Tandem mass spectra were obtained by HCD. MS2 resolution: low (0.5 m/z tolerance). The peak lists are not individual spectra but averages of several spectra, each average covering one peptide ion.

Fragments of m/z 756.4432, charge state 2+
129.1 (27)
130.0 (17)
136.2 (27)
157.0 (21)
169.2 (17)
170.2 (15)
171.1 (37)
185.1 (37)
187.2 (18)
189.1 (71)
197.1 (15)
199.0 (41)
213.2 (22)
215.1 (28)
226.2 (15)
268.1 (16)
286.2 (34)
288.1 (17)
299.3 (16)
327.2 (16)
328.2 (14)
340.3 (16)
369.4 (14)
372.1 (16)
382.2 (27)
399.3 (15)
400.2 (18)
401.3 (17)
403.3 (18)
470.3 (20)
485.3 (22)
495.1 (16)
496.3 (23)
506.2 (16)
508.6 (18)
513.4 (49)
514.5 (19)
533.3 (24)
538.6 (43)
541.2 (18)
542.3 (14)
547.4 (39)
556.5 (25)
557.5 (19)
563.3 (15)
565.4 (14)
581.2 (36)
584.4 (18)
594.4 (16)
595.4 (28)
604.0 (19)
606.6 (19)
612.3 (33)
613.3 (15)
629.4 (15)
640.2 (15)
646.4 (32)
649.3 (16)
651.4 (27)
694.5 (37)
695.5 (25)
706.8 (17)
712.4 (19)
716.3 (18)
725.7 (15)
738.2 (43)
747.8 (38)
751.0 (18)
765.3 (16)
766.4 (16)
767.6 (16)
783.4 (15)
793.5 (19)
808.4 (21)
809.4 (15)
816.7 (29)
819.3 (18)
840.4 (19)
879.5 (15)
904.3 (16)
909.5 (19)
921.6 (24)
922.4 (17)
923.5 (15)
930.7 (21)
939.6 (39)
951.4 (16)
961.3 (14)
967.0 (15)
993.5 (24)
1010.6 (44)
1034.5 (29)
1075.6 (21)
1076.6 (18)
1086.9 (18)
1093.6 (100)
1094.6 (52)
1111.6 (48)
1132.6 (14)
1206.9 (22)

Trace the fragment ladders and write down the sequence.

With m/z 756.4432 and charge 2+, the precursor has a neutral mass of 1510.872 Da.

y-ion ladder, read starting at the C-terminus, from H2O plus a proton (19.018):
y2 189.1: +170.1 = possibly A + V, or G + L/I (order not shown)
y3 288.1: +99.0 = V
y4 401.3: +113.2 = L/I
Step from the last y ion to MH+: 1110.6 = a gap, left open

The b series is read from the N-terminus and starts from a proton (1.007):
b2 185.1: +184.1 = possibly A + L/I, or P + S (order not shown)
b3 286.2: +101.1 = T
b4 400.2: +114.0 = N
b5 513.4: +113.2 = L/I
b6 612.3: +98.9 = V
b8 783.4: +171.1 = possibly G + N (order not shown)
b9 840.4: +57.0 = G
b10 939.6: +99.2 = V
b11 1010.6: +71.0 = A
b12 1111.6: +101.0 = T

These singly charged ions give only part of the sequence: [184.1]TNLV[171.1]GVATLV[170.1]. L is written for L/I.

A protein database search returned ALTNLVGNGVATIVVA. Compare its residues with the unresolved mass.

184.1: AL, 184.121 by calculation
171.1: GN, 171.064 by calculation
170.1: VA, 170.106 by calculation
The whole peptide comes to 1510.872 Da, against 1510.872 measured.

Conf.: 0.99
Annotation:
- 171.1: y(2)-H2O
- 185.1: b(2)
- 189.1: y(2)
- 268.1: b(3)-H2O
- 286.2: b(3)
- 288.1: y(3)
- 382.2: b(4)-H2O
- 400.2: b(4)
- 401.3: y(4)
- 485.3: a(5)
- 496.3: b(5)-NH3
- 513.4: b(5)
- 514.5: b(5) iso1
- 584.4: a(6)
- 594.4: b(6)-H2O
- 595.4: b(6)-NH3
- 612.3: b(6)
- 613.3: b(6) iso1
- 651.4: b(7)-H2O
- 747.8: precursor-H2O^2+
- 783.4: b(8)
- 840.4: b(9)
- 921.6: b(10)-H2O
- 922.4: b(10)-H2O iso1
- 939.6: b(10)
- 993.5: b(11)-NH3
- 1010.6: b(11)
- 1093.6: b(12)-H2O
- 1094.6: b(12)-H2O iso1
- 1111.6: b(12)